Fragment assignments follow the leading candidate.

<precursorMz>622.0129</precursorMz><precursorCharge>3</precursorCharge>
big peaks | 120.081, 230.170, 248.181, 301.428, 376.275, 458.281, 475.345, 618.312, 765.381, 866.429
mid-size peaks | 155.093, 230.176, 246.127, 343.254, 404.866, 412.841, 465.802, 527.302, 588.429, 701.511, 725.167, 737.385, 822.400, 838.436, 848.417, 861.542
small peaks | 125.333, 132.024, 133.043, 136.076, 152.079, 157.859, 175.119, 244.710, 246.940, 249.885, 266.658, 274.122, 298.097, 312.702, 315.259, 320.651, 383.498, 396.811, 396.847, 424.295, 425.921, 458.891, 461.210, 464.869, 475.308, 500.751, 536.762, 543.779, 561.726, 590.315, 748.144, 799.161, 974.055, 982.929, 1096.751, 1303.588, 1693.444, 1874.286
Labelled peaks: y1 376.28 | y2 475.35 | y3 588.43 | y4 701.51 | y5 861.54 | b1 343.25 | b2 458.28 | b3 618.31 | b4 765.38 | b5 866.43 | b5-H2O 848.42 | a1 315.26 | a3 590.32 | a4 737.39 | a5 838.44 | internal-C[Carbamidomethyl]L-CO 246.13 | internal-C[Carbamidomethyl]L 274.12 | internal-HC[Carbamidomethyl] 298.10 | imm F 120.08 | imm C(cam) 133.04 | cleaved tag 230.17
Candidates:
1. [TMT6plex]-LDC[Carbamidomethyl]FTHC[Carbamidomethyl]LIVK[TMT6plex] (prob. 0.99)
PTMs: a TMT 6/10/11-plex tag on the N-terminus, carbamidomethylation on C3, carbamidomethylation on C7 and a TMT 6/10/11-plex tag on K11
Formula: C78[13C]8H140N18[15N]2O21S2
Calculated mass: 1863.0152 Da
Precursor error: +0.9 ppm
Intensity explained: 61%
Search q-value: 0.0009
Taxon: Mus musculus
Order taken from the database: none

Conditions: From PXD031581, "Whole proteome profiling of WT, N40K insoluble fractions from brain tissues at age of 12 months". The specimen is from Mus musculus. Sample conditions: run type: fraction series; material: hippocampus; time: 12 months of age; extract: RIPA-insoluble fraction (8 M urea, 2% SDS); tmt mix: wild type and N40K transgenic; fraction: 30. The enzyme used for digestion was trypsin. Which instrument and fragmentation? Q Exactive HF and HCD.